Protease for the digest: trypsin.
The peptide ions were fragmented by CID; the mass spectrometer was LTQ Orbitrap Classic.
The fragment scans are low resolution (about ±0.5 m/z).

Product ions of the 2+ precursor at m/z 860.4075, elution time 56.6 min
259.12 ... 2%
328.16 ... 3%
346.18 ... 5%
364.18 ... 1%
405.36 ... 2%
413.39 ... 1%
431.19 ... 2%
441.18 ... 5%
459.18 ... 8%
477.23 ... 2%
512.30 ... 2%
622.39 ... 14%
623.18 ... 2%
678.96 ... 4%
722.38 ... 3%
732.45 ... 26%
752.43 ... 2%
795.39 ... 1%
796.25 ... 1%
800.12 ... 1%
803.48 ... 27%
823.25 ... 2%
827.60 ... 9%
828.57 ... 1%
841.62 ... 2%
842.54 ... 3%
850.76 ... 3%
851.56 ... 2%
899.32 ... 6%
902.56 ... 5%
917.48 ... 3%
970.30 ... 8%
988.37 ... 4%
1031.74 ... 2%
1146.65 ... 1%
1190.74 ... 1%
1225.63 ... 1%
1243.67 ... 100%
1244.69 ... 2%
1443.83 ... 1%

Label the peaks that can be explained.
405.36 y3 | 732.45 y6 | 803.48 y7 | 902.56 y8 | 1031.74 y9 | 1243.67 y11 | 622.39 y11 2+ | 678.96 y12 2+ | 722.38 y13 2+ | 364.18 b3 | 477.23 b4 | 917.48 b8 | 1225.63 y11-H2O | 346.18 b3-H2O | 459.18 b4-H2O | 1244.69 y11 iso1

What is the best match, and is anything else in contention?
{"EFSIPDEVAPTETER": "99%"}